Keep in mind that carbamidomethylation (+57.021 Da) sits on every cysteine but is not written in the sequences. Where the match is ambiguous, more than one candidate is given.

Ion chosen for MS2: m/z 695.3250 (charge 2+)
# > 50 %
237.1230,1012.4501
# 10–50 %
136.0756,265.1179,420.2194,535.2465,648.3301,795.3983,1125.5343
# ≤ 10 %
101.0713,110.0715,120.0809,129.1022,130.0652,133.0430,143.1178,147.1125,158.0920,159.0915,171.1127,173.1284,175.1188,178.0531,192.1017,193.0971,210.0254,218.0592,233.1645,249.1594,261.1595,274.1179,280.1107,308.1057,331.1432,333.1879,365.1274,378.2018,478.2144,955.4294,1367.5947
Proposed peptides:
1. TYIGCFIDSSAR (confidence 99%)
Precursor error: -2.9 ppm
Matched intensity: 87%
Backbone bonds with an ion: 9 of 11
Protein: WSC domain-containing protein (BOX15_Mlig032065g1, A0A267G580)
Residues: 221-232
What each peak is:
- y1 +R, 175.12
- y3 +SA, 333.19
- y4 +S, 420.22
- y5 +D, 535.25
- y6 +I, 648.33
- y7 +F, 795.40
- y8 +C, 955.43
- y8²⁺, 478.21
- y9 +G, 1012.45
- y10 +I, 1125.53
- b2 +TY, 265.12
- b3 +I, 378.20
- y1-NH3, 158.09
- a2, 237.12
- internal-IG-CO, 143.12
- internal-IG, 171.11
- internal-GC, 218.06
- internal-FI-CO, 233.16
- internal-FI, 261.16
- internal-CF-CO, 280.11
- internal-CF, 308.11
- internal-IGC, 331.14
- internal-GCF, 365.13
- F immonium, 120.08
- C(cam) immonium, 133.04
- Y immonium, 136.08

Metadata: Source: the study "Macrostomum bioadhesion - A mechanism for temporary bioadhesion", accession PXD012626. The sample originates from Macrostomum lignano. The sample: strain: DV1; material: adhesive footprints. Digestion enzyme: trypsin. Tandem mass spectra were obtained on Q Exactive by means of HCD fragmentation.